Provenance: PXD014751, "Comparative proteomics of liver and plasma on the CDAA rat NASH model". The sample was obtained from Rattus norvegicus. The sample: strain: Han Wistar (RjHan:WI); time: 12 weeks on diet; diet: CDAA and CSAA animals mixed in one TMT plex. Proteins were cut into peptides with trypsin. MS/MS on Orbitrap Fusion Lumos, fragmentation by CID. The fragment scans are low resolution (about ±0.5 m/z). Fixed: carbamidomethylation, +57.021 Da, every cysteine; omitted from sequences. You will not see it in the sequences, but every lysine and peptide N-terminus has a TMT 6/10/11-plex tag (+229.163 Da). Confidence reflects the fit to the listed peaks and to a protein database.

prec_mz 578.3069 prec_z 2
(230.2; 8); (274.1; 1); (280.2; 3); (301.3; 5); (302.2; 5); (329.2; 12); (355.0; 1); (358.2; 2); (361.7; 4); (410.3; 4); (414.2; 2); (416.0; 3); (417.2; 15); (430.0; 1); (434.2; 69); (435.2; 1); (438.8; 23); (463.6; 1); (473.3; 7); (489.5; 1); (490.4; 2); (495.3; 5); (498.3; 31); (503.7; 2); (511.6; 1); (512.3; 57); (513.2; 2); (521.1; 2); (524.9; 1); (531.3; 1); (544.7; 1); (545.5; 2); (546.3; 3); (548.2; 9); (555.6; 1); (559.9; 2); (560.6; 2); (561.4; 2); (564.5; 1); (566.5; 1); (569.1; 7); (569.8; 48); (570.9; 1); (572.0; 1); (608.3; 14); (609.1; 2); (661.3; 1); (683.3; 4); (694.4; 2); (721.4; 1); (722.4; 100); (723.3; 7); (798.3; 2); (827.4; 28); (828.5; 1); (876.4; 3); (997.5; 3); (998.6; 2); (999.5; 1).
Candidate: QHLNPGFN (confidence 0.99)
PTMs: only the fixed ones | Molecular formula: C49[13C]4H79N14[15N]O14 | Theoretical neutral mass: 1154.6035 Da | Explained intensity: 60% | Backbone bonds with an ion: 6 of 7 | Protein: Bile acid-CoA:amino acid N-acyltransferase (Baat, Q63276) | Precursor neutral mass: 1154.599 Da | Peptide ends: one end was not made by the enzyme | Stretches of unproven order: Q1-H2
Peak annotations: y2 (280.2) | b4^2 (361.7) | b5^2 (410.3) | y4-NH3 (417.2) | y4 (434.2) | y4+i (435.2) | b6^2 (438.8) | b2 (495.3) | b7^2 (512.3) | y5 (548.2) | b3 (608.3) | b3+i (609.1) | b4 (722.4) | b4+i (723.3) | b6 (876.4)